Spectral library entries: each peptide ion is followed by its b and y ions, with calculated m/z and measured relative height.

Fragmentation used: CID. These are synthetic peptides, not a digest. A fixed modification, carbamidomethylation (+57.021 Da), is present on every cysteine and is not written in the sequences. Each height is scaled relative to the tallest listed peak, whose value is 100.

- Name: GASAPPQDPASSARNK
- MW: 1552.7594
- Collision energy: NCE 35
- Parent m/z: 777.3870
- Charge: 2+
1. m/z=634.323, ab=100, ion=y12++
2. m/z=830.448, ab=75, ion=y8
3. m/z=724.326, ab=26, ion=b8
4. m/z=1267.639, ab=13, ion=y12
5. m/z=1170.586, ab=9, ion=y11
6. m/z=713.358, ab=8, ion=y14++
7. m/z=669.842, ab=7, ion=y13++
8. m/z=945.475, ab=5, ion=y9
9. m/z=662.358, ab=3, ion=y6
10. m/z=704.334, ab=2, ion=b15++
11. m/z=585.797, ab=2, ion=y11++
12. m/z=892.416, ab=1, ion=b10
13. m/z=609.299, ab=1, ion=b7
14. m/z=575.326, ab=1, ion=y5
15. m/z=1073.533, ab=1, ion=y10
16. m/z=979.448, ab=1, ion=b11
17. m/z=287.135, ab=1, ion=b4
18. m/z=488.294, ab=1, ion=y4
19. m/z=1293.618, ab=1, ion=b14
20. m/z=384.188, ab=1, ion=b5
21. m/z=417.257, ab=1, ion=y3
22. m/z=481.241, ab=1, ion=b6
23. m/z=748.876, ab=1, ion=y15++
24. m/z=537.270, ab=1, ion=y10++
25. m/z=1425.708, ab=1, ion=y14
26. m/z=1066.480, ab=1, ion=b12
27. m/z=261.156, ab=1, ion=y2
28. m/z=1338.676, ab=1, ion=y13
29. m/z=415.728, ab=1, ion=y8++
30. m/z=1407.661, ab=1, ion=b15
31. m/z=1137.517, ab=1, ion=b13
32. m/z=821.379, ab=1, ion=b9
33. m/z=473.241, ab=1, ion=y9++

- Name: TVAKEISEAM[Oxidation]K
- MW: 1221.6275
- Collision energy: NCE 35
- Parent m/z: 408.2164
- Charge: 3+
1. m/z=511.763, ab=100, ion=y9++
2. m/z=201.123, ab=9, ion=b2
3. m/z=561.297, ab=3, ion=y10++
4. m/z=365.185, ab=2, ion=y3
5. m/z=365.211, ab=2, ion=b7++
6. m/z=494.228, ab=2, ion=y4
7. m/z=581.260, ab=2, ion=y5
8. m/z=476.244, ab=1, ion=y8++
9. m/z=291.134, ab=1, ion=y5++
10. m/z=529.298, ab=1, ion=b5
11. m/z=642.382, ab=1, ion=b6
12. m/z=823.387, ab=1, ion=y7
13. m/z=200.631, ab=1, ion=b4++
14. m/z=321.695, ab=1, ion=b6++
15. m/z=429.732, ab=1, ion=b8++
16. m/z=183.096, ab=1, ion=y3++
17. m/z=538.768, ab=1, ion=b10++
18. m/z=694.344, ab=1, ion=y6
19. m/z=347.676, ab=1, ion=y6++
20. m/z=272.160, ab=1, ion=b3
21. m/z=147.113, ab=1, ion=y1
22. m/z=294.148, ab=1, ion=y2
23. m/z=729.414, ab=1, ion=b7
24. m/z=465.251, ab=1, ion=b9++
25. m/z=265.153, ab=1, ion=b5++
26. m/z=247.618, ab=1, ion=y4++
27. m/z=412.197, ab=1, ion=y7++
28. m/z=858.457, ab=1, ion=b8
29. m/z=929.494, ab=1, ion=b9
30. m/z=951.482, ab=1, ion=y8

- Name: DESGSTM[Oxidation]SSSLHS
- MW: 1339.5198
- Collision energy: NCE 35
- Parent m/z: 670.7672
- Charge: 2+
1. m/z=548.732, ab=100, ion=y11++
2. m/z=617.289, ab=66, ion=y6
3. m/z=865.372, ab=46, ion=y8
4. m/z=1009.425, ab=41, ion=y10
5. m/z=530.257, ab=37, ion=y5
6. m/z=1096.458, ab=35, ion=y11
7. m/z=618.246, ab=34, ion=b12++
8. m/z=764.324, ab=30, ion=y7
9. m/z=443.225, ab=27, ion=y4
10. m/z=952.404, ab=22, ion=y9
11. m/z=245.077, ab=18, ion=b2
12. m/z=898.309, ab=12, ion=b9
13. m/z=332.109, ab=10, ion=b3
14. m/z=724.245, ab=10, ion=b7
15. m/z=476.162, ab=9, ion=b5
16. m/z=476.706, ab=9, ion=y9++
17. m/z=613.254, ab=9, ion=y12++
18. m/z=811.277, ab=8, ion=b8
19. m/z=577.210, ab=7, ion=b6
20. m/z=243.109, ab=7, ion=y2
21. m/z=1098.426, ab=6, ion=b11
22. m/z=389.130, ab=6, ion=b4
23. m/z=356.193, ab=4, ion=y3
24. m/z=433.190, ab=3, ion=y8++
25. m/z=985.341, ab=2, ion=b10
26. m/z=505.216, ab=2, ion=y10++
27. m/z=1235.484, ab=1, ion=b12
28. m/z=382.666, ab=1, ion=y7++
29. m/z=309.148, ab=1, ion=y6++
30. m/z=1225.500, ab=1, ion=y12

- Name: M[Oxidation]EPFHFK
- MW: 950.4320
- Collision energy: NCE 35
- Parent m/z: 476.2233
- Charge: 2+
1. m/z=675.361, ab=100, ion=y5
2. m/z=277.085, ab=19, ion=b2
3. m/z=658.265, ab=9, ion=b5
4. m/z=294.181, ab=8, ion=y2
5. m/z=338.184, ab=7, ion=y5++
6. m/z=805.334, ab=6, ion=b6
7. m/z=431.240, ab=4, ion=y3
8. m/z=804.404, ab=2, ion=y6
9. m/z=578.309, ab=2, ion=y4
10. m/z=147.113, ab=1, ion=y1
11. m/z=329.636, ab=1, ion=b5++
12. m/z=521.206, ab=1, ion=b4
13. m/z=374.138, ab=1, ion=b3
14. m/z=403.171, ab=1, ion=b6++

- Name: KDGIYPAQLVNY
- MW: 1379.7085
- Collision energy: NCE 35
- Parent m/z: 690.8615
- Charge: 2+
1. m/z=1085.599, ab=100, ion=b10
2. m/z=577.298, ab=99, ion=b5
3. m/z=804.425, ab=89, ion=y7
4. m/z=600.325, ab=48, ion=b11++
5. m/z=296.124, ab=34, ion=y2
6. m/z=967.488, ab=27, ion=y8
7. m/z=414.235, ab=26, ion=b4
8. m/z=986.531, ab=22, ion=b9
9. m/z=873.446, ab=17, ion=b8
10. m/z=543.303, ab=11, ion=b10++
11. m/z=508.277, ab=9, ion=y4
12. m/z=745.388, ab=8, ion=b7
13. m/z=395.193, ab=8, ion=y3
14. m/z=636.335, ab=5, ion=y5
15. m/z=244.129, ab=5, ion=b2
16. m/z=493.769, ab=4, ion=b9++
17. m/z=674.351, ab=4, ion=b6
18. m/z=1199.642, ab=3, ion=b11
19. m/z=707.372, ab=2, ion=y6
20. m/z=1137.594, ab=1, ion=y10
21. m/z=301.151, ab=1, ion=b3
22. m/z=1080.572, ab=1, ion=y9
23. m/z=437.227, ab=1, ion=b8++
24. m/z=1252.621, ab=1, ion=y11
25. m/z=373.198, ab=1, ion=b7++

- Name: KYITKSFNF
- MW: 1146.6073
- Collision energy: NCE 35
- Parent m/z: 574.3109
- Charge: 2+
1. m/z=1019.520, ab=100, ion=y8
2. m/z=856.456, ab=82, ion=y7
3. m/z=743.372, ab=49, ion=y6
4. m/z=405.250, ab=20, ion=b3
5. m/z=491.771, ab=20, ion=b8++
6. m/z=634.392, ab=15, ion=b5
7. m/z=506.297, ab=14, ion=b4
8. m/z=642.325, ab=14, ion=y5
9. m/z=292.166, ab=13, ion=b2
10. m/z=868.493, ab=10, ion=b7
11. m/z=280.129, ab=9, ion=y2
12. m/z=982.536, ab=4, ion=b8
13. m/z=514.230, ab=3, ion=y4
14. m/z=427.198, ab=3, ion=y3
15. m/z=721.424, ab=3, ion=b6
16. m/z=434.750, ab=2, ion=b7++
17. m/z=510.263, ab=2, ion=y8++
18. m/z=166.086, ab=2, ion=y1
19. m/z=428.732, ab=1, ion=y7++
20. m/z=361.216, ab=1, ion=b6++
21. m/z=372.190, ab=1, ion=y6++
22. m/z=317.700, ab=1, ion=b5++

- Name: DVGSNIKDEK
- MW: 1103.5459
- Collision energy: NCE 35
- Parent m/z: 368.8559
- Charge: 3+
1. m/z=445.733, ab=100, ion=y8++
2. m/z=215.103, ab=11, ion=b2
3. m/z=276.155, ab=3, ion=y2
4. m/z=415.206, ab=2, ion=b8++
5. m/z=417.222, ab=1, ion=y7++
6. m/z=495.267, ab=1, ion=y9++
7. m/z=272.124, ab=1, ion=b3
8. m/z=359.156, ab=1, ion=b4
9. m/z=479.727, ab=1, ion=b9++
10. m/z=391.182, ab=1, ion=y3
11. m/z=519.277, ab=1, ion=y4
12. m/z=473.199, ab=1, ion=b5
13. m/z=260.142, ab=1, ion=y4++
14. m/z=373.706, ab=1, ion=y6++
15. m/z=147.113, ab=1, ion=y1
16. m/z=316.684, ab=1, ion=y5++
17. m/z=586.283, ab=1, ion=b6
18. m/z=714.378, ab=1, ion=b7
19. m/z=632.361, ab=1, ion=y5
20. m/z=196.095, ab=1, ion=y3++

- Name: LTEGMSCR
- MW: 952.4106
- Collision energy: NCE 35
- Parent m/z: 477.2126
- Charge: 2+
1. m/z=739.286, ab=100, ion=y6
2. m/z=610.244, ab=59, ion=y5
3. m/z=422.182, ab=33, ion=y3
4. m/z=215.139, ab=29, ion=b2
5. m/z=370.147, ab=18, ion=y6++
6. m/z=420.671, ab=18, ion=y7++
7. m/z=840.334, ab=11, ion=y7
8. m/z=553.222, ab=11, ion=y4
9. m/z=344.182, ab=10, ion=b3
10. m/z=532.244, ab=9, ion=b5
11. m/z=335.150, ab=7, ion=y2
12. m/z=401.203, ab=5, ion=b4
13. m/z=175.119, ab=4, ion=y1
14. m/z=619.276, ab=1, ion=b6
15. m/z=779.306, ab=1, ion=b7
16. m/z=277.115, ab=1, ion=y4++

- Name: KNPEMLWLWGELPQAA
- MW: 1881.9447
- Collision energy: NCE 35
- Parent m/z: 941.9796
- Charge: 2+
1. m/z=1497.756, ab=100, ion=b12
2. m/z=899.444, ab=79, ion=b7
3. m/z=386.203, ab=76, ion=y4
4. m/z=1198.608, ab=68, ion=b9
5. m/z=871.431, ab=59, ion=y8
6. m/z=1012.528, ab=57, ion=b8
7. m/z=897.456, ab=52, ion=b15++
8. m/z=984.515, ab=45, ion=y9
9. m/z=1170.594, ab=40, ion=y10
10. m/z=713.365, ab=34, ion=b6
11. m/z=685.352, ab=23, ion=y7
12. m/z=1384.672, ab=19, ion=b11
13. m/z=499.287, ab=18, ion=y5
14. m/z=861.937, ab=15, ion=b14++
15. m/z=1640.814, ab=11, ion=y14
16. m/z=600.281, ab=10, ion=b5
17. m/z=1283.678, ab=10, ion=y11
18. m/z=1255.629, ab=9, ion=b10
19. m/z=469.241, ab=5, ion=b4
20. m/z=749.382, ab=3, ion=b12++
21. m/z=1414.719, ab=3, ion=y12
22. m/z=797.908, ab=3, ion=b13++
23. m/z=628.318, ab=2, ion=b10++
24. m/z=628.330, ab=2, ion=y6
25. m/z=692.840, ab=1, ion=b11++
26. m/z=1594.809, ab=1, ion=b13
27. m/z=340.198, ab=1, ion=b3
28. m/z=289.151, ab=1, ion=y3
29. m/z=1543.761, ab=1, ion=y13
30. m/z=1754.857, ab=1, ion=y15
31. m/z=1722.867, ab=1, ion=b14